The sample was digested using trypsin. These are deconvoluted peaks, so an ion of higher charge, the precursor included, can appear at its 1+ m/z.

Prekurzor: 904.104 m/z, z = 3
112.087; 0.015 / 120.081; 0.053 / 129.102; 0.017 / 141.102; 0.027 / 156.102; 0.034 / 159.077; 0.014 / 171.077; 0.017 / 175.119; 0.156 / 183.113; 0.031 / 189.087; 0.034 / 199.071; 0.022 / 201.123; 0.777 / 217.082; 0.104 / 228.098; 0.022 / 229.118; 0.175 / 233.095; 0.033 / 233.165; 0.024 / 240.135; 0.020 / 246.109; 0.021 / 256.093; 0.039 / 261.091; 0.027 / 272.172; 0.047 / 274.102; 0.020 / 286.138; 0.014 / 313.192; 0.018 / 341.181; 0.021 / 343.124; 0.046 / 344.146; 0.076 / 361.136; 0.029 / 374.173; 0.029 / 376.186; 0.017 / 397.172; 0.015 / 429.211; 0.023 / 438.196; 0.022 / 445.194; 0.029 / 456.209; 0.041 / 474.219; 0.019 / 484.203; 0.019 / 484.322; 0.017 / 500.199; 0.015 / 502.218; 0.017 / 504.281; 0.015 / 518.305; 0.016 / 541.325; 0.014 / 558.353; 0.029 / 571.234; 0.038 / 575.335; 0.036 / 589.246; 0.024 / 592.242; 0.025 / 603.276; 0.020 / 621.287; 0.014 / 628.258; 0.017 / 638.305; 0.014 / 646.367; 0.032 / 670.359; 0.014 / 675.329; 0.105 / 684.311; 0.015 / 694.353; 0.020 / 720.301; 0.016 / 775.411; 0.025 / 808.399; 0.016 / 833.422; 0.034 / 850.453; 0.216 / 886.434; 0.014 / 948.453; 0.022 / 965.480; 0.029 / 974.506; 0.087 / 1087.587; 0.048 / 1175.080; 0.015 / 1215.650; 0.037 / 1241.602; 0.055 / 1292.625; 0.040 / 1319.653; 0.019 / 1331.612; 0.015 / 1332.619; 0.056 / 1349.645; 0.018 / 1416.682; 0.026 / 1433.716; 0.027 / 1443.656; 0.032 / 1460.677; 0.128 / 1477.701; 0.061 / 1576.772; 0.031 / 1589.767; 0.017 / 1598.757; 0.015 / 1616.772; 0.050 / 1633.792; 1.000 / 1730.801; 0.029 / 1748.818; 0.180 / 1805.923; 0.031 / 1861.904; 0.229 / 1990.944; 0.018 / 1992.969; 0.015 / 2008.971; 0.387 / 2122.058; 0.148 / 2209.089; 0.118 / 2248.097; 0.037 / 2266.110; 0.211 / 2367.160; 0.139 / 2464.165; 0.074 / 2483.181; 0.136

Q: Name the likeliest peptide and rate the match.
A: DIDTGSLFLDGVQGPTEDYENLRR
Match confidence: almost certain, 99%

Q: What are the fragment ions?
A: 1633.792 y14 | 201.123 a2 | 2008.971 y17 | 1861.904 y16 | 850.453 y6 | 2266.110 y20 | 1748.818 y15 | 229.118 b2 | 175.119 y1 | 2122.058 y18 | 2367.160 y21 | 1460.677 y12-NH3 | 2209.089 y19 | 675.329 y11++ | 217.082 int(DT) | 344.146 b3 | 2464.165 y22-H2O | 1477.701 y12 | 1332.619 y11-NH3 | 1241.602 y22++ | 120.081 immonium F | 1616.772 b16 | 1292.625 y10 | 256.093 int(DTG-H2O) | 571.234 b6-H2O | 2248.097 y20-H2O | 833.422 y6-NH3 | 189.087 int(DT-CO) | 1576.772 y13 | 445.194 b4 | 558.353 y4 | 1730.801 y15-H2O | 361.136 int(DTGS) | 965.480 y7 | 589.246 b6 | 948.453 y7-NH3 | 199.071 int(DT-H2O) | 228.098 int(TGS-H2O) | 246.109 int(TGS) | 274.102 int(DTG) | 474.219 a5 | 484.203 b5-H2O | 1349.645 y11 | 502.218 b5 | 376.186 int(FLD) | 808.399 y14-H2O++ | 1598.757 b16-H2O | 112.087 immonium R-NH3 | 1175.080 y21-H2O++ | 159.077 int(TG) | 638.305 y10-NH3++ | 670.359 y5-NH3 | 541.325 y4-NH3 | 286.138 int(LDG)

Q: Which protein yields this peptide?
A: Alpha-(1,6)-fucosyltransferase isoform X1 (LOC118267390, A0A9R0DN98, Spodoptera frugiperda), residues 97 to 120; number of other genes with the same peptide: 2.